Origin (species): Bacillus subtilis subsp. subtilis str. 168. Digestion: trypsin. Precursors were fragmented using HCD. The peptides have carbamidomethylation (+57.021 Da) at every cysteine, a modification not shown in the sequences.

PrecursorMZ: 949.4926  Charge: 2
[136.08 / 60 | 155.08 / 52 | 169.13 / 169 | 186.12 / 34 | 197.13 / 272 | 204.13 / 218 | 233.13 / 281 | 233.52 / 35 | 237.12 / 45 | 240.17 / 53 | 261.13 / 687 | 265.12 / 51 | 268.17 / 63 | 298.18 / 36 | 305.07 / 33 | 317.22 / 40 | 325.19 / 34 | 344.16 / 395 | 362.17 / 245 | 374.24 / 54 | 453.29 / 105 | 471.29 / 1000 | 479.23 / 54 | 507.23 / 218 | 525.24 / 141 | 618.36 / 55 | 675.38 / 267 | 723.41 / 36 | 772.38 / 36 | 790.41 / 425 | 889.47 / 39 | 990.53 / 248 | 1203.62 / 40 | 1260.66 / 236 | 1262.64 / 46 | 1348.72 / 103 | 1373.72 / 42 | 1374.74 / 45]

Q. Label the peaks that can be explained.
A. [(136.08, "imm Y"), (155.08, "internal-PG"), (186.12, "y2-H2O"), (197.13, "b2-CH4SO"), (204.13, "y2"), (233.13, "a2"), (237.12, "internal-TY-CO"), (261.13, "b2"), (265.12, "internal-TY"), (268.17, "internal-PGI"), (298.18, "b3-CH4SO"), (317.22, "y3"), (325.19, "internal-PGIG"), (344.16, "b3-H2O"), (362.17, "b3"), (374.24, "y4"), (471.29, "y5"), (507.23, "b4-H2O"), (525.24, "b4"), (618.36, "y6"), (675.38, "y7"), (790.41, "y8"), (889.47, "y9"), (990.53, "y10"), (1203.62, "y12"), (1260.66, "y13"), (1373.72, "y14"), (1374.74, "y14 isotope")]

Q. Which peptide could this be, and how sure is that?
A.
1. M[+15.9949]LTYIGNVTVN[+0.9840]GFPGIGK: firm, 99%

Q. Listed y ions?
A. y2, y3, y4, y5, y6, y7, y8, y9, y10, y12, y13 and y14.

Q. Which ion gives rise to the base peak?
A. m/z 471.29: y5, the last 5 residues (PGIGK), charge 1+.